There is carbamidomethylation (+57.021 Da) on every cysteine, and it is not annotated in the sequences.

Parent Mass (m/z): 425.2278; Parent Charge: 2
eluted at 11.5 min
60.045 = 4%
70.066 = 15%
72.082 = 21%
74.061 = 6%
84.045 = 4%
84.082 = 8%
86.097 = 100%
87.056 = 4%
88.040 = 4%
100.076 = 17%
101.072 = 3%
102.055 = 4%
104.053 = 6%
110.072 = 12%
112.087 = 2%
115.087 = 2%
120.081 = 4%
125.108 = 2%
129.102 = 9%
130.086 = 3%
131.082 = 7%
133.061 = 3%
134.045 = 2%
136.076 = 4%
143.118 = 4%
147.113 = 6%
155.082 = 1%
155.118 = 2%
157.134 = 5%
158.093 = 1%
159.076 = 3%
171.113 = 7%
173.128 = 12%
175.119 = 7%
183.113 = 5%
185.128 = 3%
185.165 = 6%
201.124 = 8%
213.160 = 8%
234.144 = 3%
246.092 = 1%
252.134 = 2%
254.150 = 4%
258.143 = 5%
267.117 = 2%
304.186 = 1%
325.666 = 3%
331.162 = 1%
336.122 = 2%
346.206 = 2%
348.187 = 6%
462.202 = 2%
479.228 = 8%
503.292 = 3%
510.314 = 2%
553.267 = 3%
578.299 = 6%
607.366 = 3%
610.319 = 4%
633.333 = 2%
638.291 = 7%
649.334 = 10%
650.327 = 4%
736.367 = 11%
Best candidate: LSAVMNSK
Assignment confidence: very high, 99%
Mass error: -1.8 ppm; Share of listed intensity explained: 63%; Bonds covered: 7 of 7; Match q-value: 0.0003; Precursor neutral mass: 848.441 Da
Interpreted peaks: immonium S at 60.045, immonium V at 72.082, immonium K-NH3 at 84.082, immonium L/I at 86.097, immonium N at 87.056, immonium M at 104.053, y1-H2O at 129.102, y1-NH3 at 130.086, int. SA-CO at 131.082, int. AV-CO at 143.118, y1 at 147.113, int. SA at 159.076, int. AV at 171.113, a2 at 173.128, b2-H2O at 183.113, b2 at 201.124, y2 at 234.144, int. MN at 246.092, b3-H2O at 254.150, int. SAV at 258.143, y3-NH3 at 331.162, y3 at 348.187, y4-NH3 at 462.202, y4 at 479.228, y5 at 578.299, y6 at 649.334, y7 at 736.367

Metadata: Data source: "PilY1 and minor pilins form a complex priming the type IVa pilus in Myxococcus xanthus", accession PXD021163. The analysed material came from Myxococcus xanthus DK 1622. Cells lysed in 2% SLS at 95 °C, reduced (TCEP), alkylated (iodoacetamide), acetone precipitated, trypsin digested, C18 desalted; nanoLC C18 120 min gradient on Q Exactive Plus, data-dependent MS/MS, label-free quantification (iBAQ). Conditions of this sample: strain: DK1622 derivative. The peptides result from digestion with trypsin.